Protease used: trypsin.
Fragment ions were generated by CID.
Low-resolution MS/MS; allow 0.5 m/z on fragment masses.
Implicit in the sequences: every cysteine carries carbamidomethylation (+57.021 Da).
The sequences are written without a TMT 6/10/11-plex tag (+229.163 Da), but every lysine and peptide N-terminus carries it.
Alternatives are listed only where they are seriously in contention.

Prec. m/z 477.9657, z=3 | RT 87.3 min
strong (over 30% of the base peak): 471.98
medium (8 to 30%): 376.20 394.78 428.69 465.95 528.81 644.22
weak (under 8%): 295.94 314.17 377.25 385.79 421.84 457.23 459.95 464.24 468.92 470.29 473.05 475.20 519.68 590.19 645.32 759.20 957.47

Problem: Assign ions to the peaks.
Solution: 471.98 precursor-H2O+++ | 394.78 y(5)++ | 528.81 b(8)++ | 644.22 b(4) | 376.20 y(1) | 385.79 y(5)-H2O++ | 421.84 b(6)++ | 457.23 y(2)-H2O | 645.32 b(4) isotope | 475.20 y(2) | 470.29 b(7)-H2O++ | 590.19 y(3) | 957.47 b(7) | 377.25 y(1) isotope

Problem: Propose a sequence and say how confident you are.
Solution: LSLTPTDVK
Probability: 0.99
Lower-ranked matches: none

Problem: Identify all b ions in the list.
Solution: b4, b6, b7 and b8.